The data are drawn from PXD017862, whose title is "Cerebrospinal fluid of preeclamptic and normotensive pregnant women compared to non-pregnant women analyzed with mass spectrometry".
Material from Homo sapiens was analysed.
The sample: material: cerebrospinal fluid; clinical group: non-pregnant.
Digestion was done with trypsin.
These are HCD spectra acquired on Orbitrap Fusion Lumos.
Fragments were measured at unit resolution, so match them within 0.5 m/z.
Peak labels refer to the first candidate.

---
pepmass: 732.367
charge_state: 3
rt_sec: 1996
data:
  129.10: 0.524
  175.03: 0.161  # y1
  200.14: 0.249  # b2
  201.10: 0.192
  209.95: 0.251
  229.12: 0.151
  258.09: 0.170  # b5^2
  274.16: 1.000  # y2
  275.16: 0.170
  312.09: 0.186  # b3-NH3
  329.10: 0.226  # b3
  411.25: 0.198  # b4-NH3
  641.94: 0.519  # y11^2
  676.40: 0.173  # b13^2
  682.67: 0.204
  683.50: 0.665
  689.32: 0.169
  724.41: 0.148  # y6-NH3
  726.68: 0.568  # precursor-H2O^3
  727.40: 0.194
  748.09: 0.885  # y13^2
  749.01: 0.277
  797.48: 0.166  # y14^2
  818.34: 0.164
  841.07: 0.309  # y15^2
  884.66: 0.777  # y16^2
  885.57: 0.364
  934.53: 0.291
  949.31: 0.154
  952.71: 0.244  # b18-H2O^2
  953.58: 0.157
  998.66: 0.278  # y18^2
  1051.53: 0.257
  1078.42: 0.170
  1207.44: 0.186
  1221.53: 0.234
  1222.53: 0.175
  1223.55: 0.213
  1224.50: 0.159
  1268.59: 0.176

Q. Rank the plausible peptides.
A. {"QAEVSSVPDHLTSCVRPDVR": "very high"}